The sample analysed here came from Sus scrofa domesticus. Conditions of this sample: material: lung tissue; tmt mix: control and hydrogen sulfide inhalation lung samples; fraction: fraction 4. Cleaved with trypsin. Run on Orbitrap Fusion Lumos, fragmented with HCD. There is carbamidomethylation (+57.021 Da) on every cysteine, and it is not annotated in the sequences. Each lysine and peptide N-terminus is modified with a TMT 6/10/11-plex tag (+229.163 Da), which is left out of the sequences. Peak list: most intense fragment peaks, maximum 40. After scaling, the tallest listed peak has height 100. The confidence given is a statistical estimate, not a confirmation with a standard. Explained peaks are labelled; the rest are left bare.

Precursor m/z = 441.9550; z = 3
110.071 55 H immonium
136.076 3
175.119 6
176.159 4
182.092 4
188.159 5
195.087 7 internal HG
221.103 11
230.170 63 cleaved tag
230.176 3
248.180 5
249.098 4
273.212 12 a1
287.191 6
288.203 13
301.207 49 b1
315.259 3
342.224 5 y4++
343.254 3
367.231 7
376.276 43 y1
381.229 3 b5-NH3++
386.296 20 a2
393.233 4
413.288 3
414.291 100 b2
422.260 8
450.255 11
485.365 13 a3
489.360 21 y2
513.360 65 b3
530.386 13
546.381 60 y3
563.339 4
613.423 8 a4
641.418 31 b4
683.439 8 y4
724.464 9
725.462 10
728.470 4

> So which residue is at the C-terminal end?
Lysine [K].

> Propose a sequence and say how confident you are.
ALVQHGLK
Probability: 0.99

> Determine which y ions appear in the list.
y1, y2, y3 and y4.

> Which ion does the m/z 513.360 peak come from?
The peak at m/z 513.360 is the ion b3, which here means the first 3 residues (ALV), charge 1+.